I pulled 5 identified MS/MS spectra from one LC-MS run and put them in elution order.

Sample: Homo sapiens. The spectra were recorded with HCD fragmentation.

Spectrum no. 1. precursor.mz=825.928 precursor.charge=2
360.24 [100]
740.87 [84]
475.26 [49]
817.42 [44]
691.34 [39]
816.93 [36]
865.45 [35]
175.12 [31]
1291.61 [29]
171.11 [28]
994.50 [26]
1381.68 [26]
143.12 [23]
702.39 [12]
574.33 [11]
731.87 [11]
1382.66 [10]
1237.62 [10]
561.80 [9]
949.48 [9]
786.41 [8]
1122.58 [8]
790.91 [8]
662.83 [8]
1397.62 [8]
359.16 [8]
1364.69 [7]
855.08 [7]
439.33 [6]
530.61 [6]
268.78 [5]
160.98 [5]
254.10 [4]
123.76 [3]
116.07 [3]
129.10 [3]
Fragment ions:
y1	175.12
y3	360.24
y4	475.26
y5	574.33
y6	702.39
y7	865.45
y8	994.50
y9	1122.58
y9²⁺	561.80
y10	1237.62
y11²⁺	662.83
y12	1381.68
y12²⁺	691.34
y13²⁺	740.87
b2	171.11
b8	786.41
b12	1291.61
y13-H2O²⁺	731.87
a2	143.12
prec-H2O²⁺	816.93
prec-NH3²⁺	817.42
internal VGSD	359.16
Match: AVVGSDKEYQVN[Deamidated]GKR
Estimated confidence: 99%

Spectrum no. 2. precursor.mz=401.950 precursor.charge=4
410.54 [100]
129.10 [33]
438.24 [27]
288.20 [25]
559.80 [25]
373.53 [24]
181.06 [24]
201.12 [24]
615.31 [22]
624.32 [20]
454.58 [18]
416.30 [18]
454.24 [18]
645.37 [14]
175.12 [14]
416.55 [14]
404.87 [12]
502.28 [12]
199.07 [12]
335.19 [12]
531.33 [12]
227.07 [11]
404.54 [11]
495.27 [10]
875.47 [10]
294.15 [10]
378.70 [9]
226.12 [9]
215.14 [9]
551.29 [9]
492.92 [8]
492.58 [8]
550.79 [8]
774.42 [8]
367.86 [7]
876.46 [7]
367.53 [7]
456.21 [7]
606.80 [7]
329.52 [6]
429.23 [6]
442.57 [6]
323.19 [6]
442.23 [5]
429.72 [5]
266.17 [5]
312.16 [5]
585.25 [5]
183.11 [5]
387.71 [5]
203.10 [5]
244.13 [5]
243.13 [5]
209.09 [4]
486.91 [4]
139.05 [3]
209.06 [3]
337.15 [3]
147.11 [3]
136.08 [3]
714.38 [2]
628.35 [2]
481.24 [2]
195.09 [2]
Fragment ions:
y1	175.12
y2	288.20
y3	416.30
y4	531.33
y4²⁺	266.17
y5	645.37
y5²⁺	323.19
y6	774.42
y6²⁺	387.71
y7²⁺	438.24
y8²⁺	502.28
y8³⁺	335.19
y9²⁺	559.80
y9³⁺	373.53
y10²⁺	624.32
y10³⁺	416.55
y11³⁺	454.24
y12³⁺	492.58
y5-NH3	628.35
y6-H2O²⁺	378.70
y7-H2O²⁺	429.23
y7-NH3²⁺	429.72
y9-H2O²⁺	550.79
y10-H2O²⁺	615.31
b2-H2O	227.07
internal LE-CO	215.14
internal LE	243.13
internal DK	244.13
y11³⁺ M+1	454.58
y12³⁺ M+1	492.92
Match: EDLEDKTENDKIR
Estimated confidence: 99%

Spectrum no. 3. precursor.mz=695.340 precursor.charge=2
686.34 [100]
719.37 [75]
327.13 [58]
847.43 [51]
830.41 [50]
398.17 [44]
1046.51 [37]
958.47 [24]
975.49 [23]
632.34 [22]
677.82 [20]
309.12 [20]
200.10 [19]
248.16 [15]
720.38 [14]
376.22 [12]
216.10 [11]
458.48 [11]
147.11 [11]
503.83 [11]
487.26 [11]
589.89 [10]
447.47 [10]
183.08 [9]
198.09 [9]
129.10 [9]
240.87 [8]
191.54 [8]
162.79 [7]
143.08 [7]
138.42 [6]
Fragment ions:
y1	147.11
y2	248.16
y3	376.22
y6	632.34
y7	719.37
y8	847.43
y9	975.49
y10	1046.51
b2	216.10
y1-H2O	129.10
y4-NH3	487.26
y8-NH3	830.41
y9-NH3	958.47
b2-H2O	198.09
b3-NH3	327.13
b4-NH3	398.17
prec-H2O²⁺	686.34
internal QA	200.10
Match: QSQAQQSGAQQTK
Estimated confidence: 99%

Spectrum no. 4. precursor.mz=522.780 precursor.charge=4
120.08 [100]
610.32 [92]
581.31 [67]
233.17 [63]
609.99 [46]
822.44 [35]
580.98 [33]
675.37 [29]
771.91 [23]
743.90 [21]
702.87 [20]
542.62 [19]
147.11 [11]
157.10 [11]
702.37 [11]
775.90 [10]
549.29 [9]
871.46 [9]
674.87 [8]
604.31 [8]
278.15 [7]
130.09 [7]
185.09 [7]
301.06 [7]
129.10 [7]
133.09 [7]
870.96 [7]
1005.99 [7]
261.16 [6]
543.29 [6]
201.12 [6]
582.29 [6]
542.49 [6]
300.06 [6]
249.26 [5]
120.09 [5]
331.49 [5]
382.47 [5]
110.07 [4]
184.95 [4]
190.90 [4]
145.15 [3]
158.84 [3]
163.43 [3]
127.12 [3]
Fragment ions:
y1	147.11
y2	278.15
y11²⁺	674.87
y13²⁺	771.91
y14²⁺	822.44
y15²⁺	870.96
y15³⁺	580.98
y16³⁺	609.99
b2	261.16
y1-H2O	129.10
y1-NH3	130.09
b13-H2O²⁺	702.37
b13-NH3²⁺	702.87
a2	233.17
internal SP-CO	157.10
internal SP	185.09
internal IS	201.12
immonium H	110.07
immonium F	120.08
y15³⁺ M+1	581.31
y16³⁺ M+1	610.32
y15²⁺ M+1	871.46
Match: FISPTGHSLRPLDLEFMK
Estimated confidence: 90%

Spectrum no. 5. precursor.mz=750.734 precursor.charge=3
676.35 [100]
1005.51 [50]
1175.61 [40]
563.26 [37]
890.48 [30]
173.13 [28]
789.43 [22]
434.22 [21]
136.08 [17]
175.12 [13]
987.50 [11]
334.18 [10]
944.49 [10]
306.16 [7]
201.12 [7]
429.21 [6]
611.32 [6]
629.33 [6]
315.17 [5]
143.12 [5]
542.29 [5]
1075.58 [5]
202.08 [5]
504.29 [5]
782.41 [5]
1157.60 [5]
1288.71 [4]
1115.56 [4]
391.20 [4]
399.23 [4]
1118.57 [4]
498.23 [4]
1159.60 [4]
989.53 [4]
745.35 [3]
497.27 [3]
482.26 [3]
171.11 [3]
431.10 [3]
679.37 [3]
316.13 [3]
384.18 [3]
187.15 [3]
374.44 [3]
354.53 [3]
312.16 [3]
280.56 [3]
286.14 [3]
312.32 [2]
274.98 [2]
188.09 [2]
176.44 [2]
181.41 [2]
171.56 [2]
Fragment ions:
y1	175.12
y2	306.16
y3	434.22
y4	563.26
y5	676.35
y6	789.43
y7	890.48
y8	1005.51
y10	1175.61
y11	1288.71
b2	201.12
b3	315.17
b6	629.33
b10	1075.58
y8-H2O	987.50
y10-H2O	1157.60
b4-H2O	384.18
b5-H2O	498.23
b6-H2O	611.32
b8-NH3	782.41
b9-H2O	944.49
b11-NH3	1115.56
a2	173.13
internal LG-CO	143.12
internal LG	171.11
internal NS	202.08
internal GID	286.14
internal NSN	316.13
internal LGY	334.18
internal GYIG	391.20
internal IGID	399.23
internal INSN	429.21
immonium Y	136.08
Match: SINSNLLGYIGIDTIIEQMR
Estimated confidence: 99%